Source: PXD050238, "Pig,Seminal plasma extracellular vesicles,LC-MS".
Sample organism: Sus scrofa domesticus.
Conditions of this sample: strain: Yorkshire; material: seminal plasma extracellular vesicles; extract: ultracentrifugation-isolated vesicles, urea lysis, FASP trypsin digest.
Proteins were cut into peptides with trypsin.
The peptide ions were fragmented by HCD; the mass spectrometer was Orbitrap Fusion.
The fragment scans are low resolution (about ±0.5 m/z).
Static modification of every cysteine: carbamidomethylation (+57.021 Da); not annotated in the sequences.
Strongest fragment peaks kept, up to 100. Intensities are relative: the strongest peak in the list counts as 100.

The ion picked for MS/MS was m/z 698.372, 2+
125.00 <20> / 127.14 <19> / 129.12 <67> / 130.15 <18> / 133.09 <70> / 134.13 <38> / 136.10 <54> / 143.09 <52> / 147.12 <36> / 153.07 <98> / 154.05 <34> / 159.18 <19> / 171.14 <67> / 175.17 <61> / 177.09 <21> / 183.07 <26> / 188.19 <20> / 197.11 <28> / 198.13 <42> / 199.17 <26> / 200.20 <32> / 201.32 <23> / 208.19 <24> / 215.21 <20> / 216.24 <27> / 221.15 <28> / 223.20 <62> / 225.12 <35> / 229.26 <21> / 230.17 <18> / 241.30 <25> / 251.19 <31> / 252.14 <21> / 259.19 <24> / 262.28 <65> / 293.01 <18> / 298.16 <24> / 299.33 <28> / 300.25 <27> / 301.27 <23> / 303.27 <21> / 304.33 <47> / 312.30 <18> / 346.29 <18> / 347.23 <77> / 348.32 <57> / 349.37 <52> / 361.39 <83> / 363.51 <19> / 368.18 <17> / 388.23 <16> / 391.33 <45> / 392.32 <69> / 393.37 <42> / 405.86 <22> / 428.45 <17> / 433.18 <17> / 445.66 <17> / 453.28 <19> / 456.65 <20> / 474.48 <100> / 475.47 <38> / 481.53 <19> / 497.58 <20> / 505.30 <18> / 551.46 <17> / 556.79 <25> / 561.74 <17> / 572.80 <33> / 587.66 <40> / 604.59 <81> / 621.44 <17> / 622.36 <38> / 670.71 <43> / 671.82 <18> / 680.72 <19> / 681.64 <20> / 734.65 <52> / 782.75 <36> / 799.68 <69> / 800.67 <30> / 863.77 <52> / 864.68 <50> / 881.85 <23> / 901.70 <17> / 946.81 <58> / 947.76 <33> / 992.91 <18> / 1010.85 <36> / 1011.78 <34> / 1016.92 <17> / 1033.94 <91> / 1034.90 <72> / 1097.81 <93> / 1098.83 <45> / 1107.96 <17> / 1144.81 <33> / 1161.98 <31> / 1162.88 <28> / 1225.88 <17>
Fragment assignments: 143.09 = a2, 171.14 = b2, 175.17 = y1, 262.28 = y2, 299.33 = b3, 361.39 = y3, 368.18 = y6++ or b4-H2O, 474.48 = y4, 475.47 = y4 M+1, 587.66 = y5, 734.65 = y6, 863.77 = y7, 1010.85 = y8, 1097.81 = y9, 1098.83 = y9 M+1, 1225.88 = y10
Proposed peptide: VAQSFEM(+15.99)IIVSR (prob. 0.99)
PTMs: oxidation on M7; Elemental formula: C61H102N16O19S; Monoisotopic mass: 1394.7228 Da; Matched intensity: 23%; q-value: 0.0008; Neutral mass: 1394.729 Da; Order not shown by the fragments: V1-A2